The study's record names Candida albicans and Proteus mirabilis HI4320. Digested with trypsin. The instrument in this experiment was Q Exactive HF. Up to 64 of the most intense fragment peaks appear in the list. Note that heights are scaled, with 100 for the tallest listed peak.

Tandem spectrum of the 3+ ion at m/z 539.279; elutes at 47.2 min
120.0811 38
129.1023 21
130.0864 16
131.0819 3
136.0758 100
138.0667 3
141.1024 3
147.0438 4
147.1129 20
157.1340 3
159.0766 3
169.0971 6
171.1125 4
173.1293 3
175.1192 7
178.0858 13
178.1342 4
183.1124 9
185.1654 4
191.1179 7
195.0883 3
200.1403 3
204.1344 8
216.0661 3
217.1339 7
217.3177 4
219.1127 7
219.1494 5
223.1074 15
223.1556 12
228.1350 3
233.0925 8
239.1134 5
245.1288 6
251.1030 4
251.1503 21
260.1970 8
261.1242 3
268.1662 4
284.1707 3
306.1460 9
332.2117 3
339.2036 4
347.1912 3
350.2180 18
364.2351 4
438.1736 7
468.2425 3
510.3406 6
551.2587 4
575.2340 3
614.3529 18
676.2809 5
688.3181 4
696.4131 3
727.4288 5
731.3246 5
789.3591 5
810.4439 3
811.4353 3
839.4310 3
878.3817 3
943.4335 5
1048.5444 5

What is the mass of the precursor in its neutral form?
1614.815 Da, from (m/z − 1.00728) × 3.

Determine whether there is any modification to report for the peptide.
No, none.

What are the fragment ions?
y1 +K at 147.1129, y2 +I at 260.1970, y4 +HL at 510.3406, y7 +NAD at 810.4439, y9 +TH at 1048.5444, b2 +YS at 251.1030, y1-H2O at 129.1023, y1-NH3 at 130.0864, b2-H2O at 233.0925, a2 at 223.1074, int SA-CO at 131.0819, int SA at 159.0766, int AF-CO at 191.1179, int AF at 219.1127, int HL-CO at 223.1556, int TH at 239.1134, int HL at 251.1503, int SAF at 306.1460, int HLI at 364.2351, int HNAD at 438.1736, F immonium at 120.0811, Y immonium at 136.0758

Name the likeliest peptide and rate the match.
YSAFVTHNADHLIK
How sure: 0.99
Runners-up: none close

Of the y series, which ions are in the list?
y1, y2, y4, y7 and y9.

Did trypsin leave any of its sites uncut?
No missed cleavages.

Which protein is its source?
UPF0225 protein PMI1492 (PMI1492, B4EXS5, Proteus mirabilis), residues 38 to 51.

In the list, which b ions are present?
b2.